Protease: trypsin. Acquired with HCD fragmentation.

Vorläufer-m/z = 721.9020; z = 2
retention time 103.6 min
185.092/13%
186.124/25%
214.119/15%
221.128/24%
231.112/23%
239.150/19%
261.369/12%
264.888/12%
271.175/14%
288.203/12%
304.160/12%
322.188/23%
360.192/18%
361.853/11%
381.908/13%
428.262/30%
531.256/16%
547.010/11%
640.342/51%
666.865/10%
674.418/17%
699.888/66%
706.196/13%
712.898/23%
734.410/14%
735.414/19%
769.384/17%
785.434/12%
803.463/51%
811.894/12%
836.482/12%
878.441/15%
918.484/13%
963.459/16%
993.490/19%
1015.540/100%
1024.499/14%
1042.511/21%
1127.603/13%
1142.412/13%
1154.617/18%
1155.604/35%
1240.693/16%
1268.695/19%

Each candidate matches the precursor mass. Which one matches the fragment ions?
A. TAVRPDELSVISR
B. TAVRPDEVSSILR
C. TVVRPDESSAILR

Answer: B

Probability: 99%
Peak assignments: y2-17 271.175, y2 288.203, b4 428.262, b6 640.342, y6 674.418, precursor-18^2 712.898, b7 769.384, y7 803.463, y8 918.484, y9 1015.540, b10-18 1024.499, b10 1042.511, a11 1127.603, y10-17 1154.617, b11 1155.604, a12 1240.693, b12 1268.695